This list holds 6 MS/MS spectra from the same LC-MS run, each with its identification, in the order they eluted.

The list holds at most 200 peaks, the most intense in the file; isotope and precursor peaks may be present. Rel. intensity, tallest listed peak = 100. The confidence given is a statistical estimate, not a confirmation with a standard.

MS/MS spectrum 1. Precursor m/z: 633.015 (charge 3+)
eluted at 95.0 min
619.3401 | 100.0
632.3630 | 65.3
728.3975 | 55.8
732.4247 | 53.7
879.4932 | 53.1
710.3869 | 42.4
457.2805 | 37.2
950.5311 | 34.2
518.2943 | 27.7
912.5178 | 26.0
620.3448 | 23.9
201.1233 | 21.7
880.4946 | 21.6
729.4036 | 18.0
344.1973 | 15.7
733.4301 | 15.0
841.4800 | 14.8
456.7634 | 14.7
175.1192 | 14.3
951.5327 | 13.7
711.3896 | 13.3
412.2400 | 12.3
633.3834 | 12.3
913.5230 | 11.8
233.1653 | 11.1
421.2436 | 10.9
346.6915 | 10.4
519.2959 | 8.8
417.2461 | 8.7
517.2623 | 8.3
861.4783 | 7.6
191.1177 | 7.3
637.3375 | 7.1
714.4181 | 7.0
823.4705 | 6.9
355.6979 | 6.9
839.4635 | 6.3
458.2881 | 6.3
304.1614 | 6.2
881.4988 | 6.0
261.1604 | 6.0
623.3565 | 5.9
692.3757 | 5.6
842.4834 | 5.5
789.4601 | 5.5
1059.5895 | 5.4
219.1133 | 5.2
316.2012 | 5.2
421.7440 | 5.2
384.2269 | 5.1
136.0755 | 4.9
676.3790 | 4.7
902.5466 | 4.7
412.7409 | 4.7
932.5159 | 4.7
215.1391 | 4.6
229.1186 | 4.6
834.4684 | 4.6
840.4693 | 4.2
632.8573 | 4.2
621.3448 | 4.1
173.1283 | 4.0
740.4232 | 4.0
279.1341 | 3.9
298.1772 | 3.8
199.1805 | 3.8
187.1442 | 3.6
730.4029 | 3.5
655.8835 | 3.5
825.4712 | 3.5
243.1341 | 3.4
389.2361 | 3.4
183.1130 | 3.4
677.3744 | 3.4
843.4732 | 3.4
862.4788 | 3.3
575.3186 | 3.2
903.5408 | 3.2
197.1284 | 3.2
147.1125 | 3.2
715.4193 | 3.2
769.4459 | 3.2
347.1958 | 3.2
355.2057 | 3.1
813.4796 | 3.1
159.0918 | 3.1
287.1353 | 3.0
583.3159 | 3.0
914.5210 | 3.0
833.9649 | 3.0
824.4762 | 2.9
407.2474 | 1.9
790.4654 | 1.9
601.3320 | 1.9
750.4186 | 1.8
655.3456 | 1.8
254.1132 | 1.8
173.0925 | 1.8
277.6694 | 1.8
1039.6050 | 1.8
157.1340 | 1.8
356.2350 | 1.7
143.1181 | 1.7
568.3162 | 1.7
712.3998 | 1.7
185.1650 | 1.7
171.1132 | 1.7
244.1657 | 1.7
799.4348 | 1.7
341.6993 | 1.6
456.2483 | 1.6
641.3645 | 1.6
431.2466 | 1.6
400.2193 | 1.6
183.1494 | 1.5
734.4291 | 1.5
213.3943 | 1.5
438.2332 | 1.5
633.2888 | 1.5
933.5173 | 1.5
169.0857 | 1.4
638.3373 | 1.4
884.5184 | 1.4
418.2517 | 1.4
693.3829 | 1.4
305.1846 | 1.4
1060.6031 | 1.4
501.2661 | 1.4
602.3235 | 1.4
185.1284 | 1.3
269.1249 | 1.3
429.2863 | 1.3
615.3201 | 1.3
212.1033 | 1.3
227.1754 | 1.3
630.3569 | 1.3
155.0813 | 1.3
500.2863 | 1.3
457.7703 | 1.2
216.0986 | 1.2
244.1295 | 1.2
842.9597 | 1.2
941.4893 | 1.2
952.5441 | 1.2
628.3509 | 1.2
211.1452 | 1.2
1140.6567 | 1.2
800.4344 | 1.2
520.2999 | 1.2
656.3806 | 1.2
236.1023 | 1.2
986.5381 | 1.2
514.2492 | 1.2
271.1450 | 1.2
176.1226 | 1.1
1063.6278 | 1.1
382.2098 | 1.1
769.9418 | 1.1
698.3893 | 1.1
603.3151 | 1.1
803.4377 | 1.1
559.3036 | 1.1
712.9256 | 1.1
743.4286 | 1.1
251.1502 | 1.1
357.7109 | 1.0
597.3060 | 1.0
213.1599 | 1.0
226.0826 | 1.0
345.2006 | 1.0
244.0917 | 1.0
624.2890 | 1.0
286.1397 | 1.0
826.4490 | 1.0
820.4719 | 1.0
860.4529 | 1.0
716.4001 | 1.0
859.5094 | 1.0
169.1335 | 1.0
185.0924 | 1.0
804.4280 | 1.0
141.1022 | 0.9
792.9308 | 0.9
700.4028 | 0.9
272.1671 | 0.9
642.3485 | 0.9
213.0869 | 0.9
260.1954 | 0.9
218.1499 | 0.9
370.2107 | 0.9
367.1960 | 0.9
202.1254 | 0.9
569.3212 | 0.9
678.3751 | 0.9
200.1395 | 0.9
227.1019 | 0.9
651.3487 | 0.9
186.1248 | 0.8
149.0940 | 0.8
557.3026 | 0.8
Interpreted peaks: 175.1192 = y1+ +R; 304.1614 = y2+ +E; 417.2461 = y3+ +L; 518.2943 = y4+ +T; 619.3401 = y5+ +T; 732.4247 = y6+ +L; 879.4932 = y7+ +F; 950.5311 = y8+ +A; 287.1353 = y2-NH3+; 400.2193 = y3-NH3+; 500.2863 = y4-H2O+; 501.2661 = y4-NH3+; 601.3320 = y5-H2O+; 714.4181 = y6-H2O+; 357.7109 = y6-H2O++; 861.4783 = y7-H2O+; 431.2466 = y7-H2O++; 932.5159 = y8-H2O+; 298.1772 = IPS internal; 456.2483 = PSSIA internal; 603.3151 = PSSIAF internal; 176.1226 = y1+ iso1; 418.2517 = y3+ iso1; 519.2959 = y4+ iso1; 520.2999 = y4+ iso2; 620.3448 = y5+ iso1; 621.3448 = y5+ iso2; 715.4193 = y6-H2O+ iso1; 733.4301 = y6+ iso1; 734.4291 = y6+ iso2; 862.4788 = y7-H2O+ iso1; 880.4946 = y7+ iso1; 881.4988 = y7+ iso2; 933.5173 = y8-H2O+ iso1; 951.5327 = y8+ iso1; 952.5441 = y8+ iso2
Suggested sequence: [Acetyl]-M[Oxidation]IFIPSSIAFLTTLER (prob. 0.90)
Modified residues: acetylation on the N-terminus and oxidation on M1 | Measured neutral mass: 1896.023 Da

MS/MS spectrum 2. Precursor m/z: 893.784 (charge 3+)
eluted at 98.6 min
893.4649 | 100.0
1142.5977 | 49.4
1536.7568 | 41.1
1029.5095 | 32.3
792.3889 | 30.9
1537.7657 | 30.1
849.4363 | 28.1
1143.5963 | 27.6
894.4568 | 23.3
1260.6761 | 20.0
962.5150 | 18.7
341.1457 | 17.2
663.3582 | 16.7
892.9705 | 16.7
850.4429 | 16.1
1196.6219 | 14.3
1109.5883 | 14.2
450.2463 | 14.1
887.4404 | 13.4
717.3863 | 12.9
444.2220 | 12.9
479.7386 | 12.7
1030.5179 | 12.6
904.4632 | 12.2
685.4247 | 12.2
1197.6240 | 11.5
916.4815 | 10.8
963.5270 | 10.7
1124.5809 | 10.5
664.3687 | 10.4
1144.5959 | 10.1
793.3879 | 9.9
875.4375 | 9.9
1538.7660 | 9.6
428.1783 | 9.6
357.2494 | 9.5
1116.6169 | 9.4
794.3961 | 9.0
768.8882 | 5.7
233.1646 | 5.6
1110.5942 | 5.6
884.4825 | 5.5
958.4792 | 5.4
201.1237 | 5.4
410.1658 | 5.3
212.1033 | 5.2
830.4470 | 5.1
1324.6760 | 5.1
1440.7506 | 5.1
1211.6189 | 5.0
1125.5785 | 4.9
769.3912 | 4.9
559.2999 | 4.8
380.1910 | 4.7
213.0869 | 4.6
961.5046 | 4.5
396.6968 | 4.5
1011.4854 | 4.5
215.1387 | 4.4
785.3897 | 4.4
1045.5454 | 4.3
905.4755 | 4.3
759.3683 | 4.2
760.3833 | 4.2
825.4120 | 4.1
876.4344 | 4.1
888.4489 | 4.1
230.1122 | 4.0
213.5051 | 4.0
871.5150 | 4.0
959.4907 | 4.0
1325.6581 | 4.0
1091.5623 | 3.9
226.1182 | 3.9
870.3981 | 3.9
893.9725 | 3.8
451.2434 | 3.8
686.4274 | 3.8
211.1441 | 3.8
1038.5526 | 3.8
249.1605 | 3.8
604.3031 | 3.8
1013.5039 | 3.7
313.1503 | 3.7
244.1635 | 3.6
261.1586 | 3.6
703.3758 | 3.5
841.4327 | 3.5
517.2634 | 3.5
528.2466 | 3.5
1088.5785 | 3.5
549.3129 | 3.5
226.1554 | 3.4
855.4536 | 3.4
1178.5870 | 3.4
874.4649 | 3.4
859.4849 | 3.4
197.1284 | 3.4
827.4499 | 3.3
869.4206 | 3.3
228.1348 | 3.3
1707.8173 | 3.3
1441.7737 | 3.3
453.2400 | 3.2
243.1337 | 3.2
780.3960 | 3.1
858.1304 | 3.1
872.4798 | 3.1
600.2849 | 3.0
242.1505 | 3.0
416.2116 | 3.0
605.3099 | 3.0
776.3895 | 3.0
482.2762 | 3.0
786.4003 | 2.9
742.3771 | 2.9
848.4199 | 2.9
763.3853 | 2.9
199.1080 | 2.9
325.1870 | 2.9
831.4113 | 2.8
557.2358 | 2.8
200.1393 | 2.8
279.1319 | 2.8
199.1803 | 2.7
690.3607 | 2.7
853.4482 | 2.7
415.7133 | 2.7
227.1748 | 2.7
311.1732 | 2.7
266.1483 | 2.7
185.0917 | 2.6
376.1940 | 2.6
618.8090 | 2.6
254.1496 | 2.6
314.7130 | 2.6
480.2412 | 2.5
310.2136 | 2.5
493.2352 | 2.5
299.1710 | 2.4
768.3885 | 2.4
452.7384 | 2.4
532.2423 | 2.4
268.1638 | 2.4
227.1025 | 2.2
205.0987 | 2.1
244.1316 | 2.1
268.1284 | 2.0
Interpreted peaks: 450.2463 = y3+ +FQR; 549.3129 = y4+ +V; 663.3582 = y5+ +N; 849.4363 = y6+ +W; 962.5150 = y7+ +L; 1109.5883 = y8+ +F; 1196.6219 = y9+ +S; 1324.6760 = y10+ +Q; 1536.7568 = y12+ +PD; 768.8882 = y12++; 380.1910 = b5+; 759.3683 = b10+; 887.4404 = b12+ +AG; 958.4792 = b13+ +A; 1029.5095 = b14+ +A; 1142.5977 = b15+ +L; 869.4206 = b12-H2O+; 1124.5809 = b15-H2O+; 185.0917 = PD-CO internal; 211.1441 = LP internal; 212.1033 = GPG internal; 213.0869 = PD internal; 226.1182 = PGA internal; 233.1646 = FL-CO internal; 261.1586 = FL internal; 341.1457 = PDQ internal; 428.1783 = PDQS internal; 769.3912 = y12++ iso1; 850.4429 = y6+ iso1; 888.4489 = b12+ iso1; 959.4907 = b13+ iso1; 963.5270 = y7+ iso1; 1030.5179 = b14+ iso1; 1110.5942 = y8+ iso1; 1125.5785 = b15-H2O+ iso1; 1143.5963 = b15+ iso1; 1144.5959 = b15+ iso2; 1197.6240 = y9+ iso1; 1537.7657 = y12+ iso1; 1538.7660 = y12+ iso2
Suggested sequence: PGPGAGPGPAAGAALPDQSFLWNVFQR picked at isotope +1 (prob. 0.90)
Modified residues: none | Measured neutral mass: 2678.330 Da (M+1 peak)

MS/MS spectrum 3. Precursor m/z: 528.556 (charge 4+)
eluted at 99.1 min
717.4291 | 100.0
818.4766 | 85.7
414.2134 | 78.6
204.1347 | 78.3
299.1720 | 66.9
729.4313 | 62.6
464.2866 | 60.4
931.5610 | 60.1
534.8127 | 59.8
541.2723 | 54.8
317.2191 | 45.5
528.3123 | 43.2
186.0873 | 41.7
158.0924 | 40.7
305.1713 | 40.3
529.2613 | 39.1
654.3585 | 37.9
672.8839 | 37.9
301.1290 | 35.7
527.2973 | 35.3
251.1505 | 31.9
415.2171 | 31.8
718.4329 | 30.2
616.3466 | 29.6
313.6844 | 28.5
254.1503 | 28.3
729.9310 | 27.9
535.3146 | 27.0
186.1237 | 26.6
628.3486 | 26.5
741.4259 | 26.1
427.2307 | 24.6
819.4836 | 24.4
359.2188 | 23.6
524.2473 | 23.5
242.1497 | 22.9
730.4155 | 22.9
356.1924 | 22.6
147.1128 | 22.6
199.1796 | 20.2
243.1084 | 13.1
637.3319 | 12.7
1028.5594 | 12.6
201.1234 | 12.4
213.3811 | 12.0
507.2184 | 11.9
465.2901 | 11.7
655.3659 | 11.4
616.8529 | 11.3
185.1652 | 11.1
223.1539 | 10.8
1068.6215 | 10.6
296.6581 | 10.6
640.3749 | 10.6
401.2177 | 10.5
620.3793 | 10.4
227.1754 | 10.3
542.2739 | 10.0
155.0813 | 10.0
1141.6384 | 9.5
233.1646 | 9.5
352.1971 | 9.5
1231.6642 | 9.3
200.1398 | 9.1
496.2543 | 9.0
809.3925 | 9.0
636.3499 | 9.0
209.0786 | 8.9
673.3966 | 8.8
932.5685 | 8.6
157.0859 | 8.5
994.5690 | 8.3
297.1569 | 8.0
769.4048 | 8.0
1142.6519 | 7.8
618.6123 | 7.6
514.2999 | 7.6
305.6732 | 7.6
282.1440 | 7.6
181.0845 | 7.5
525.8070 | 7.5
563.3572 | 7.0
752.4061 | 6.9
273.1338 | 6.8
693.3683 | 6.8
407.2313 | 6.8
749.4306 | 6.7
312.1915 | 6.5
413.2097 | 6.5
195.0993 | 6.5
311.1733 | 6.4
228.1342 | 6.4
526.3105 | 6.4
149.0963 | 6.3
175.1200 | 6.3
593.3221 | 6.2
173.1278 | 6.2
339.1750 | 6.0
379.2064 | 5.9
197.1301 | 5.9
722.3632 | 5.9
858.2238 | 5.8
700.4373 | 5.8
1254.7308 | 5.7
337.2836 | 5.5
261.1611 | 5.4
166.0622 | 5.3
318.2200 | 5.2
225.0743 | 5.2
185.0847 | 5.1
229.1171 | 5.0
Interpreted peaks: 147.1128 = y1+ +K; 204.1347 = y2+ +G; 317.2191 = y3+ +I; 464.2866 = y4+ +F; 563.3572 = y5+ +V; 620.3793 = y6+ +G; 717.4291 = y7+ +P; 359.2188 = y7++; 818.4766 = y8+ +T; 931.5610 = y9+ +L; 1068.6215 = y10+ +H; 534.8127 = y10++; 616.3466 = y11++ +Y; 672.8839 = y12++ +L; 729.4313 = y13++ +I; 186.0873 = b2+ +NA; 299.1720 = b3+ +L; 427.2307 = b4+ +Q; 541.2723 = b5+ +N; 654.3585 = b6+ +I; 186.1237 = y2-H2O+; 525.8070 = y10-H2O++; 282.1440 = b3-NH3+; 524.2473 = b5-NH3+; 636.3499 = b6-H2O+; 637.3319 = b6-NH3+; 749.4306 = b7-H2O+; 158.0924 = a2+; 155.0813 = PG internal; 199.1796 = II-CO internal; 200.1398 = NI-CO internal; 223.1539 = HL-CO internal; 227.1754 = II internal; 228.1342 = NI internal; 233.1646 = FI-CO internal; 242.1497 = LQ internal; 243.1084 = QN internal; 251.1505 = HL internal; 254.1503 = PGV internal; 261.1611 = FI internal; 273.1338 = YH-CO internal; 301.1290 = YH internal; 312.1915 = LTP internal; 352.1971 = HLT internal; 356.1924 = LQN internal; 401.2177 = PGVF internal; 414.2134 = LYH internal; 514.2999 = PGVFI internal; 527.2973 = ILYH internal; 318.2200 = y3+ iso1; 415.2171 = LYH internal iso1; 465.2901 = y4+ iso1; 526.3105 = y10-H2O++ iso1; 535.3146 = y10++ iso1; 542.2739 = b5+ iso1; 616.8529 = y11++ iso1; 655.3659 = b6+ iso1; 718.4329 = y7+ iso1; 729.9310 = y13++ iso1; 819.4836 = y8+ iso1; 932.5685 = y9+ iso1
Suggested sequence: NALQNIILYHLTPGVFIGK (prob. 0.99)
Modified residues: none | Measured neutral mass: 2110.195 Da

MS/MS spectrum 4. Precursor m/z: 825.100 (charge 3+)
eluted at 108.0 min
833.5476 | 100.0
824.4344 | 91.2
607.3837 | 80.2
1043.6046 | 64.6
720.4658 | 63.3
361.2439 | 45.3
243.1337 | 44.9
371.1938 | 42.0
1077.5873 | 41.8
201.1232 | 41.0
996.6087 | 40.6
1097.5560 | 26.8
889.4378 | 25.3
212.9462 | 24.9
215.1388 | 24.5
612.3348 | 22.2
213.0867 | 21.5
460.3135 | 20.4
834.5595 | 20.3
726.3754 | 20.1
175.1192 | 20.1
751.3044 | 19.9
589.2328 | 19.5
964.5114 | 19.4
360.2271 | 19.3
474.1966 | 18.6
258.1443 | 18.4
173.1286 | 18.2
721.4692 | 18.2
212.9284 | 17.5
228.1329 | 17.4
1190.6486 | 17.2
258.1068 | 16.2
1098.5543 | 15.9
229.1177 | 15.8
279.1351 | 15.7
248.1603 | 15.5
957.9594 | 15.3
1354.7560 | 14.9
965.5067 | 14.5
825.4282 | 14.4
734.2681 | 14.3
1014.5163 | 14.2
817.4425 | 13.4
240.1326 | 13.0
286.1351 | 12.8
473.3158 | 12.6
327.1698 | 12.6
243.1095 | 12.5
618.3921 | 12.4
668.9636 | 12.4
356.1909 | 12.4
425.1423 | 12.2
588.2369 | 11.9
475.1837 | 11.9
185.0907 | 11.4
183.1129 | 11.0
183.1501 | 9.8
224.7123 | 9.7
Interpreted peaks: 248.1603 = y2+ +TK; 361.2439 = y3+ +L; 460.3135 = y4+ +V; 607.3837 = y5+ +F; 720.4658 = y6+ +I; 833.5476 = y7+ +L; 996.6087 = y8+ +Y; 243.1337 = b2+ +LE; 371.1938 = b3+ +Q; 726.3754 = b6+ +LNQ; 889.4378 = b7+ +Y; 1354.7560 = y11-NH3+; 215.1388 = a2+; 185.0907 = PD-CO internal; 213.0867 = PD internal; 228.1329 = LN internal; 243.1095 = NQ internal; 258.1068 = EQ internal; 356.1909 = QLN internal; 360.2271 = IFV internal; 474.1966 = PDFN internal; 588.2369 = PDFNN internal; 751.3044 = PDFNNY internal; 721.4692 = y6+ iso1
Suggested sequence: LEQLNQYPDFNNYLIFVLTK picked at isotope +1 (prob. 0.90)
Modified residues: none | Measured neutral mass: 2472.278 Da (M+1 peak)

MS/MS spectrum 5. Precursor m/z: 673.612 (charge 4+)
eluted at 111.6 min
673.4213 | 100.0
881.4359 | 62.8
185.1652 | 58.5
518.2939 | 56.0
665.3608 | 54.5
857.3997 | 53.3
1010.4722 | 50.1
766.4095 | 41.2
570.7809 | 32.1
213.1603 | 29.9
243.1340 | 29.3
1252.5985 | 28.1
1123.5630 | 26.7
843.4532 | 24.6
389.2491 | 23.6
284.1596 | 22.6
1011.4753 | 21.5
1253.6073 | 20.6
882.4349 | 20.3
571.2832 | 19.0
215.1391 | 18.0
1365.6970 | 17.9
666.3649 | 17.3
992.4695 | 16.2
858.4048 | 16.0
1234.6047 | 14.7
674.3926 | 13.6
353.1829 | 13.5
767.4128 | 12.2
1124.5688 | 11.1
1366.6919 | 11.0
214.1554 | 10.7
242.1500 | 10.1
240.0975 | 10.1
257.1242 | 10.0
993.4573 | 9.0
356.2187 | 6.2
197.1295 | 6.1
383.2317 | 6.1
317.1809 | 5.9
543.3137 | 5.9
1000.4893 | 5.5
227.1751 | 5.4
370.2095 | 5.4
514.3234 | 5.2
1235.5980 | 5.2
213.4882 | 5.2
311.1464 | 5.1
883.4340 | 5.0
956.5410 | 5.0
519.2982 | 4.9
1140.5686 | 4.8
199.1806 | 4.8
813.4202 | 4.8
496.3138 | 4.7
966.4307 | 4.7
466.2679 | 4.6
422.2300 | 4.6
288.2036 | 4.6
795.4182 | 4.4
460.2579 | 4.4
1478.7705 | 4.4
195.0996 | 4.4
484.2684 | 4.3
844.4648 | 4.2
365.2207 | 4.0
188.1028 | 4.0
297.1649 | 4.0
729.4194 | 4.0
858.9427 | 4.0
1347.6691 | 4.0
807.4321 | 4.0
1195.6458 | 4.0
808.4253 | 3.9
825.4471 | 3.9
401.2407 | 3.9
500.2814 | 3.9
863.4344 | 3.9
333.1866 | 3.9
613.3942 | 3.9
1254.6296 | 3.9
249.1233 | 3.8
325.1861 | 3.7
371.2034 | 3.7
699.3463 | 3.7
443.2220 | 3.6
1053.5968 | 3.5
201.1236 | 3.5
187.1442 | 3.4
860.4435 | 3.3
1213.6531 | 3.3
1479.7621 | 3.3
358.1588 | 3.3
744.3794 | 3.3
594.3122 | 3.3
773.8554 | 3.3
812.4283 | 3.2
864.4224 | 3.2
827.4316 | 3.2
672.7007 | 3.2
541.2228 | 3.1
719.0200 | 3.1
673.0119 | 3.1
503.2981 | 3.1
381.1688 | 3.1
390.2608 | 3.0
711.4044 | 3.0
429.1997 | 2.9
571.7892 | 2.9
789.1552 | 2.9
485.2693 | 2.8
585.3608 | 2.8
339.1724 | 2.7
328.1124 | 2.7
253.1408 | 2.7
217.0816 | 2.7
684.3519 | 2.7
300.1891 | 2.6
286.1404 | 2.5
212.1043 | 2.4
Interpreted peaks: 288.2036 = y2+ +LR; 389.2491 = y3+ +T; 518.2939 = y4+ +E; 665.3608 = y5+ +F; 333.1866 = y5++; 766.4095 = y6+ +T; 881.4359 = y7+ +D; 1010.4722 = y8+ +E; 1123.5630 = y9+ +I; 1252.5985 = y10+ +E; 1365.6970 = y11+ +I; 1478.7705 = y12+ +I; 213.1603 = b2+ +VI; 300.1891 = b3+ +S; 401.2407 = b4+ +T; 514.3234 = b5+ +I; 729.4194 = b7+ +TN; 843.4532 = b8+ +N; 956.5410 = b9+ +I; 500.2814 = y4-H2O+; 863.4344 = y7-H2O+; 864.4224 = y7-NH3+; 992.4695 = y8-H2O+; 993.4573 = y8-NH3+; 1234.6047 = y10-H2O+; 1347.6691 = y11-H2O+; 795.4182 = y13-NH3++; 858.9427 = y14-H2O++; 383.2317 = b4-H2O+; 496.3138 = b5-H2O+; 711.4044 = b7-H2O+; 825.4471 = b8-H2O+; 1195.6458 = b11-NH3+; 185.1652 = a2+; 187.1442 = TI-CO internal; 197.1295 = TI-H2O internal; 199.1806 = II-CO internal; 201.1236 = IS internal; 214.1554 = IQ-CO internal; 215.1391 = TI internal; 217.0816 = DT internal; 227.1751 = II internal; 242.1500 = IQ internal; 243.1340 = IE internal; 249.1233 = TF internal; 257.1242 = QQ internal; 356.2187 = IIE internal; 358.1588 = IED internal; 370.2095 = IQQ internal; 443.2220 = ITNN internal; 519.2982 = y4+ iso1; 666.3649 = y5+ iso1; 767.4128 = y6+ iso1; 882.4349 = y7+ iso1; 883.4340 = y7+ iso2; 1011.4753 = y8+ iso1; 1124.5688 = y9+ iso1; 1235.5980 = y10-H2O+ iso1; 1253.6073 = y10+ iso1; 1366.6919 = y11+ iso1; 1479.7621 = y12+ iso1
Suggested sequence: VISTITNNIQQIIEIEDTFETLR picked at isotope +1 (prob. 0.90)
Modified residues: none | Measured neutral mass: 2690.419 Da (M+1 peak)

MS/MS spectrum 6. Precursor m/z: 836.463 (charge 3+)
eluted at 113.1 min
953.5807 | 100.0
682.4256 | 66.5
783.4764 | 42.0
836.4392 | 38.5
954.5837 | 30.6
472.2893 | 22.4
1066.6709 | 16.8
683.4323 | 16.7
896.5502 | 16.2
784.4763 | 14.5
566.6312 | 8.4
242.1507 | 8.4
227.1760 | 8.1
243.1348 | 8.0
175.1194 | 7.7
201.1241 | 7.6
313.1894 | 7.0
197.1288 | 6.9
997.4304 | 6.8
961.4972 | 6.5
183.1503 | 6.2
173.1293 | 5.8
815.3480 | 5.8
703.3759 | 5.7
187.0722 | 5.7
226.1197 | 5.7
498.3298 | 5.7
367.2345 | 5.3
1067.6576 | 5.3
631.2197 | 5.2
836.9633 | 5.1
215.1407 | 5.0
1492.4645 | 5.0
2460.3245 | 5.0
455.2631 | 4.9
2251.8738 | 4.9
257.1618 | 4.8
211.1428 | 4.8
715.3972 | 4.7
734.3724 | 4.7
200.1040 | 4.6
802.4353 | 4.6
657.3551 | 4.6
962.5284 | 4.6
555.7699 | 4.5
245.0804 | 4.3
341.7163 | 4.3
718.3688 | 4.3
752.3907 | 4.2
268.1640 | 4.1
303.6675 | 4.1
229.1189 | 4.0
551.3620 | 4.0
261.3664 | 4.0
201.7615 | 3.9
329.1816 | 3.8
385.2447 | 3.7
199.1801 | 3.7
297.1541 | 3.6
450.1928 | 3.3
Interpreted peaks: 175.1194 = y1+ +R; 472.2893 = y4+ +PLS; 682.4256 = y6+ +PL; 341.7163 = y6++; 783.4764 = y7+ +T; 896.5502 = y8+ +I; 953.5807 = y9+ +G; 1066.6709 = y10+ +L; 187.0722 = b2+ +GE; 631.2197 = b6+; 815.3480 = b8+ +LA; 455.2631 = y4-NH3+; 173.1293 = LS-CO internal; 183.1503 = PL-CO internal; 197.1288 = IT-H2O internal; 199.1801 = LL-CO internal; 200.1040 = AQ internal; 201.1241 = LS internal; 211.1428 = PL internal; 215.1407 = IT internal; 227.1760 = LL internal; 242.1507 = QL internal; 243.1348 = EL internal; 313.1894 = LAQ internal; 385.2447 = LALS internal; 683.4323 = y6+ iso1; 784.4763 = y7+ iso1; 954.5837 = y9+ iso1
Suggested sequence: GEDEAELALSLLAQLGITPLPLSR picked at isotope +1 (prob. 0.90)
Modified residues: none | Measured neutral mass: 2506.367 Da (M+1 peak)

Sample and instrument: Material from Homo sapiens was analysed. Conditions of this sample: material: lung tissue; clinical group: adjacent non-malignant lung tissue; method: nanoLC-MS/MS, Q Exactive Plus, data-dependent, label-free. The enzyme used for digestion was trypsin. Precursor fragmentation: HCD.